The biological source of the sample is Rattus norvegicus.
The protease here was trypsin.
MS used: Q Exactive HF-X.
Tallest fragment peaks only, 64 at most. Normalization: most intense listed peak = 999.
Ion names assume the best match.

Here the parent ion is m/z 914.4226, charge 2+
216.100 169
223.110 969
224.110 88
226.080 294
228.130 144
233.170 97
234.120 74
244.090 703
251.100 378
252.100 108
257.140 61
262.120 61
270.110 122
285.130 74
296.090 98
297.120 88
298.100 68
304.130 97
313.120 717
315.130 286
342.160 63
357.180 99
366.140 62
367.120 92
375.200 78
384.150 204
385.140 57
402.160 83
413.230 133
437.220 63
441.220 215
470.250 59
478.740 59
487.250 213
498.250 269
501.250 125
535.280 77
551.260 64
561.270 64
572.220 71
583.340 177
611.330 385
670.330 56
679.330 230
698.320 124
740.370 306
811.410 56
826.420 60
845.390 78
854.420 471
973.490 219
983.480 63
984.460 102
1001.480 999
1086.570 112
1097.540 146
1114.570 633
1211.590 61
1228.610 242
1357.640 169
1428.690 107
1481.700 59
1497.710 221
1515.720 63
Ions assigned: 251.100 internal SY, 262.120 internal NF, 297.120 internal NEA-18, 313.120 y2, 315.130 internal NEA, 375.200 internal NFI, 402.160 internal NEAS, 413.230 a4, 441.220 b4, 470.250 a5, 498.250 b5, 501.250 b9^2, 611.330 b6, 670.330 b12-18^2, 679.330 b12^2, 740.370 b7, 826.420 a8, 854.420 b8, 973.490 a9, 983.480 b9-18, 984.460 b9-17, 1001.480 b9, 1086.570 a10, 1097.540 b10-17, 1114.570 b10, 1211.590 b11-17, 1228.610 b11, 1357.640 b12, 1428.690 b13, 1497.710 b14-18, 1515.720 b14
Match: GVFHGIENFINEASYM
Reliability: almost certain
Theoretical neutral mass: 1826.8298 Da
Error: +0.5 ppm
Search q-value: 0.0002
Source protein: Glutamate dehydrogenase 1, mitochondrial (Glud1, P10860)
Position in protein: 275-290
Protein's organism: Rattus norvegicus
Observed mass: 1826.831 Da
Specificity: one end was not made by the enzyme